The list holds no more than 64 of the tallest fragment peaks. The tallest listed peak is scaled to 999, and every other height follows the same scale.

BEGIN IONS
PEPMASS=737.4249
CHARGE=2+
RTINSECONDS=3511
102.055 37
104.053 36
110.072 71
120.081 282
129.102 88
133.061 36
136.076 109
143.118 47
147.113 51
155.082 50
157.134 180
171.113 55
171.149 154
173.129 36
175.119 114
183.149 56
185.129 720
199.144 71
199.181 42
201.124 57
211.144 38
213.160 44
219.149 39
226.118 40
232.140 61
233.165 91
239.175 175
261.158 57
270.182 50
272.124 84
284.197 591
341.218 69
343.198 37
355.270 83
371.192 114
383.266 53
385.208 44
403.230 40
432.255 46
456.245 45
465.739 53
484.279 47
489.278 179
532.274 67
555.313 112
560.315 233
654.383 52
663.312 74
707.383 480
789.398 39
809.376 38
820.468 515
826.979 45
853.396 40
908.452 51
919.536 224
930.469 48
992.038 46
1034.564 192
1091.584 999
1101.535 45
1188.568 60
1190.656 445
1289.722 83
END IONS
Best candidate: LAVVGDVLFAGSIGR
Reliability: 0.99
Other possibilities: none found
PTMs: none
Calculated mass: 1472.8351 Da
Intensity explained: 77%
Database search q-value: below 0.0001
Source protein: Hydroxyacylglutathione hydrolase (gloB3, Q0K5T1)
Location: 146-160
Taxon: Cupriavidus necator
Residues the ladder does not order: L1-A2, S12-I13
Peak identities: 175.119 (y(1)) | 232.140 (y(2)) | 432.255 (y(4)) | 489.278 (y(5)) | 560.315 (y(6)) | 707.383 (y(7)) | 820.468 (y(8)) | 919.536 (y(9)) | 1034.564 (y(10)) | 1091.584 (y(11)) | 1190.656 (y(12)) | 1289.722 (y(13)) | 185.129 (b(2)) | 284.197 (b(3)) | 383.266 (b(4)) | 555.313 (b(6)) | 654.383 (b(7)) | 157.134 (a(2)) | 355.270 (a(4)) | 143.118 (int(AV-CO)) | 171.113 (int(AV)) | 171.149 (int(VV-CO)) | 173.129 (int(SI-CO)) | 199.144 (int(VV)) | 201.124 (int(SI)) | 213.160 (int(VL)) | 270.182 (int(AVV)) | 272.124 (int(VGD)) | 371.192 (int(VVGD)) | 385.208 (int(GDVL)) | 120.081 (immonium F)
Probably mixed in: LFSDAGFAVISGGGPGIMEAANK (3+, m/z 737.04): 147.113 (y(1)) | 261.158 (b(2)) | 403.230 (y(4)) | 532.274 (y(5)) | 663.312 (y(6)) | 908.452 (b(9)) | 930.469 (y(9)) | 1101.535 (y(12)) | 1188.568 (y(13))

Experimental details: Sample origin: Cupriavidus necator H16. Protein digestion was performed with trypsin. Note that the data were acquired on Q Exactive HF with HCD fragmentation.